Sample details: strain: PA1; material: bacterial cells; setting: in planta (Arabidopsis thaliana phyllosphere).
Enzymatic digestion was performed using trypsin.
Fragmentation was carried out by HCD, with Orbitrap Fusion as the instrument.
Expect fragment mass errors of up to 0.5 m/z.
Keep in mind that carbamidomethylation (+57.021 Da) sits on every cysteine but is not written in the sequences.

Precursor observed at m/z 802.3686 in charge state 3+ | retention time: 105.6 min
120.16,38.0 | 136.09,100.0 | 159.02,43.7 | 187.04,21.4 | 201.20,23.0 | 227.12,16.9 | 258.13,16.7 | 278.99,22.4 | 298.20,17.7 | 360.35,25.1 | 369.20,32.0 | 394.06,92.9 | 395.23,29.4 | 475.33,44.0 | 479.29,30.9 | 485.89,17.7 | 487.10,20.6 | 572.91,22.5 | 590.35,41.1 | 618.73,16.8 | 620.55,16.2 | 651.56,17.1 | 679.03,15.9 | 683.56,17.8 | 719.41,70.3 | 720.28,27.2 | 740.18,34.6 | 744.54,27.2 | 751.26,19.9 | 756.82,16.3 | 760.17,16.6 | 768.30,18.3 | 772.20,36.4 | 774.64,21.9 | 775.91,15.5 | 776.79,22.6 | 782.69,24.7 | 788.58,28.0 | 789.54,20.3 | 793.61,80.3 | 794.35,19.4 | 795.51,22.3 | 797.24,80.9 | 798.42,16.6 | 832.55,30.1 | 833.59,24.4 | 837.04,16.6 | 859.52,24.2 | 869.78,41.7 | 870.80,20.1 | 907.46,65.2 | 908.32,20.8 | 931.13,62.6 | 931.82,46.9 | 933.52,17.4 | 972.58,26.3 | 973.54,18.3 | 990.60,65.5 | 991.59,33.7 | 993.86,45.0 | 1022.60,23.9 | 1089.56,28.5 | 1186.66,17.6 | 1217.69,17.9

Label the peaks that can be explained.
475.33: y4
590.35: y5 +D
719.41: y6 +E
360.35: y6^2+
832.55: y7 +I
933.52: y8 +T
990.60: y9 +G
1089.56: y10 +V
837.04: y15^2+
394.06: b3 +YDD
1022.60: b9
258.13: y2-H2O
972.58: y9-H2O
683.56: y12-H2O^2+
479.29: a4
120.16: F immonium
136.09: Y immonium
395.23: b3 isotope
720.28: y6 isotope
991.59: y9 isotope

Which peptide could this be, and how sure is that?
  YDDLPEAAFYMVGTIEDAQEK | very high

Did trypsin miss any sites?
There are none.

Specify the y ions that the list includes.
y4, y5, y6, y7, y8, y9, y10 and y15.

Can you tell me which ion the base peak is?
The signal at m/z 136.09 corresponds to Y immonium, namely the immonium ion of tyrosine.

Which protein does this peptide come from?
ATP synthase subunit beta (atpD, A0A1S1P256), residues 458 to 478.